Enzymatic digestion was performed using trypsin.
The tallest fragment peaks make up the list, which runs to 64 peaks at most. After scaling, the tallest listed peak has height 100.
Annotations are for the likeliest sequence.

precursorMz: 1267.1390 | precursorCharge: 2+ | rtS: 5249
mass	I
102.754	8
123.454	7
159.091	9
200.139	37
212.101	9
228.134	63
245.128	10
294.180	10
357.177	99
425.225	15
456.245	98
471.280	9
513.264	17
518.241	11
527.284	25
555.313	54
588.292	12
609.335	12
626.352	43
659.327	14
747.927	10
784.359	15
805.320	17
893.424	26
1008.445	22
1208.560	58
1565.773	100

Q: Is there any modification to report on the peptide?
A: None to report.

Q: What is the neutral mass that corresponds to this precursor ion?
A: The expression (m/z − 1.00728) × 2 evaluates to 2532.263 Da.

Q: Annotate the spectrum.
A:
294.180	y2
425.225	y3
588.292	y4
659.327	y5
893.424	y7
1008.445	y8
1208.560	y10
1565.773	y13
228.134	b2
357.177	b3
456.245	b4
555.313	b5
626.352	b6
609.335	b6-NH3
200.139	a2
245.128	int(PF)

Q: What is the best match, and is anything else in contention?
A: NIEVVAINDPFITVDYAAYMFK (prob. 99%)

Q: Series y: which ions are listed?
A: y2, y3, y4, y5, y7, y8, y10 and y13.

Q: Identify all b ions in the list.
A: b2, b3, b4, b5 and b6.